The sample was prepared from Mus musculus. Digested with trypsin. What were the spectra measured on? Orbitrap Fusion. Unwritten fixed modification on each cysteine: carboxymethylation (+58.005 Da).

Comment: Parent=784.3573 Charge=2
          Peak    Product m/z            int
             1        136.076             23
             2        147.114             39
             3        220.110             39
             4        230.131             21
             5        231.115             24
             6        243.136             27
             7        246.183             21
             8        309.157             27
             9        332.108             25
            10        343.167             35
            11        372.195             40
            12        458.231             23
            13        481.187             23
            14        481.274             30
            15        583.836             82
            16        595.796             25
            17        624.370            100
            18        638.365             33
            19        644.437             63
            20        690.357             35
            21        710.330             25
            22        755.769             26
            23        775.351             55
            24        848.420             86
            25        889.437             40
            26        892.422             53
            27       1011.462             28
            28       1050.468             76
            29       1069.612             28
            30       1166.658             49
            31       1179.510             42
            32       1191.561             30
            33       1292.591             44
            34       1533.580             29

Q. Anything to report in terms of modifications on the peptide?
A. No, there is none to report.

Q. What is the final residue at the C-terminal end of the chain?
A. K = lysine.

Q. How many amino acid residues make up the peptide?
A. Residues: 13.

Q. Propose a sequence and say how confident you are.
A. QFLECAQNQSDVK, probability 99%

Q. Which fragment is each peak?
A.
ion	m/z
y9	1050.468
parent-H2O++	775.351
y11	1292.591
y10	1179.510
y8	889.437
b3-NH3	372.195
y1	147.114
y6	690.357
y2	246.183

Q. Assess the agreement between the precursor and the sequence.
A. +1.0 ppm, based on a calculated m/z of 784.3565.

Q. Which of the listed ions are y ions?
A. y1, y2, y6, y8, y9, y10 and y11.